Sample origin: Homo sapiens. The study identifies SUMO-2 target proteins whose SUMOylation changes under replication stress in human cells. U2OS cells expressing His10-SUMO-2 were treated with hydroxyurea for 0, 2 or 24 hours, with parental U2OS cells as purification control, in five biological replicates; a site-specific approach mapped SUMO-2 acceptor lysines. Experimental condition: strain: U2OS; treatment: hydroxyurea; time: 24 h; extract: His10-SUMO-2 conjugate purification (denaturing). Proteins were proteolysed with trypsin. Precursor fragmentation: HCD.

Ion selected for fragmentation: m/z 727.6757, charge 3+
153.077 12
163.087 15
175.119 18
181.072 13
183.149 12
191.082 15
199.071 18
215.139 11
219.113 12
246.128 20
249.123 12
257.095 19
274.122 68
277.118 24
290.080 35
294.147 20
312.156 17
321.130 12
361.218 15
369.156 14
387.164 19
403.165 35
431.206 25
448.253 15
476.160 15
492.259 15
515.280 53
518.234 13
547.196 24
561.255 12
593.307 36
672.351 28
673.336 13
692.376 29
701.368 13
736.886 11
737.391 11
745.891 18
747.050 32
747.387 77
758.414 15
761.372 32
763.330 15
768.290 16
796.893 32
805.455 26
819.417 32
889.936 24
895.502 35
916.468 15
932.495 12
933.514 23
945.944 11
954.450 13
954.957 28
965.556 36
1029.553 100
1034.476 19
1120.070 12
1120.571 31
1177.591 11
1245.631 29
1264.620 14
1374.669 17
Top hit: IC[Carbamidomethyl]EWAFESEPLFLQHM[Oxidation]K (99%)
Mods: carbamidomethylation on C2 and oxidation on M16; Calculated monoisotopic mass: 2180.0071 Da; Explained intensity: 53%; Bond coverage: 13 of 16
Explained peaks:
- y8, 1029.553
- b2, 274.122
- y8(2+), 515.280
- y8-CH4SO, 965.556
- internal C[Carbamidomethyl]E, 290.080
- b3, 403.165
- y13(2+), 796.893
- y6, 819.417
- y12(2+), 761.372
- y10, 1245.631
- y15(2+) iso1, 954.957
- y5, 672.351
- y3, 431.206
- internal C[Carbamidomethyl]EWA, 547.196
- y2-NH3, 277.118
- y14(2+), 889.936
- a2, 246.128
- y2, 294.147
- y16(2+), 1034.476
- internal EWA, 387.164
- y11, 1374.669
- internal C[Carbamidomethyl]EW, 476.160
- internal EWA-H2O, 369.156
- y15(2+), 954.450
- y7, 932.495
- internal AF, 219.113
- y15-NH3(2+), 945.944